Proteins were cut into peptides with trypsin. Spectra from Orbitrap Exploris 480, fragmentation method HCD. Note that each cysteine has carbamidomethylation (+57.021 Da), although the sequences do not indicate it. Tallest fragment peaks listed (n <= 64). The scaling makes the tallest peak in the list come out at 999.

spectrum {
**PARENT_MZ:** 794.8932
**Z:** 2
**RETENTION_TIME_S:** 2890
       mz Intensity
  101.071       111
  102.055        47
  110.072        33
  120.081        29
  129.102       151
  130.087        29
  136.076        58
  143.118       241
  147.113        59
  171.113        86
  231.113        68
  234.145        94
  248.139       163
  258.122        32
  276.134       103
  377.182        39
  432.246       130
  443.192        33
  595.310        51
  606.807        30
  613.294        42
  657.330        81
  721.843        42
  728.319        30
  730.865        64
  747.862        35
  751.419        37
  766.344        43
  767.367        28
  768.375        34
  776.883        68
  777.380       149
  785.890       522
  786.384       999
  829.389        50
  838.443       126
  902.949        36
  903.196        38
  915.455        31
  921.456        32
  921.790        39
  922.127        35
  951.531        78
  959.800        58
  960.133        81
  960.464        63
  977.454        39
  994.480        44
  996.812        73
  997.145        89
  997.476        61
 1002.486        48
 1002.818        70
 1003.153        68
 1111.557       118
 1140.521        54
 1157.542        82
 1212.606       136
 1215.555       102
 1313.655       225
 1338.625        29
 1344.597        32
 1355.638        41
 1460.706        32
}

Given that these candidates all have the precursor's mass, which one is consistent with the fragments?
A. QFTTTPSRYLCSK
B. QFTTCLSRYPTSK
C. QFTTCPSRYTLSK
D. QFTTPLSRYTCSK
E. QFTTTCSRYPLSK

Chosen: B (QFTTCLSRYPTSK). Per candidate, the matched b and y ions number 13 for A, 18 for B, 14 for C, 13 for D and 13 for E.

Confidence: high, 99%
Ion assignments: y1 +K at 147.113; y2 +S at 234.145; y4 +PT at 432.246; y5 +Y at 595.310; y7 +SR at 838.443; y8 +L at 951.531; y9 +C at 1111.557; y10 +T at 1212.606; y10^2 at 606.807; y11 +T at 1313.655; y11^2 at 657.330; y12^2 +F at 730.865; b2 +QF at 276.134; b3 +T at 377.182; b8 at 994.480; b9 +Y at 1157.542; b11 +PT at 1355.638; b12^2 +S at 721.843; y1-18 at 129.102; y1-17 at 130.087; b2-18 at 258.122; b8-17 at 977.454; b9-17 at 1140.521; b11-17 at 1338.625; a1 at 101.071; a2 at 248.139; parent-18^2 at 785.890; parent-17^2 at 786.384; Imm-F at 120.081; Imm-Y at 136.076